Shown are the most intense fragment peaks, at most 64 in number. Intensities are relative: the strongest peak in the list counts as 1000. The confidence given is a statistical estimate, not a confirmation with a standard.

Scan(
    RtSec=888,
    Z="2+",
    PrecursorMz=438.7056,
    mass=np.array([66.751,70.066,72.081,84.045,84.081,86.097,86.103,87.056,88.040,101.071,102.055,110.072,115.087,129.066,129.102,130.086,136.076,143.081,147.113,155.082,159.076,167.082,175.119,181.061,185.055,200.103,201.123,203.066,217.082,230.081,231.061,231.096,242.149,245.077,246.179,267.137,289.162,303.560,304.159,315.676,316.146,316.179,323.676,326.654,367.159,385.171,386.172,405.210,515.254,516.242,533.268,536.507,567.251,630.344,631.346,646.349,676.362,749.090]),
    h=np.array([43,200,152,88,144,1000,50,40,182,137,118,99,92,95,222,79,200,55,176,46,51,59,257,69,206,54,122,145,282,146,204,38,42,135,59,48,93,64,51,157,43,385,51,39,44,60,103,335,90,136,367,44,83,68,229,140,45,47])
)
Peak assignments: 175.12 y1 +R, 304.16 y2 +E, 405.21 y3 +T, 533.27 y4 +Q, 267.14 y4(2+), 646.35 y5 +L, 323.68 y5(2+), 231.06 b2 +DD, 515.25 y4-H2O, 516.24 y4-NH3, 88.04 a1, 203.07 a2, 316.15 a3, 84.05 Imm-E-H2O, 86.10 Imm-L/I, 101.07 Imm-Q, 102.06 Imm-E
Proposed peptide: DDLQTER (high, 98%)
Monoisotopic mass: 875.3985 Da | Share of listed intensity explained: 43% | Bonds covered: 5 of 6 | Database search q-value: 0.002 | Neutral mass: 875.397 Da

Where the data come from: The sample comes from Bos taurus. The proteins had been digested by trypsin. What were the spectra measured on? Q Exactive HF.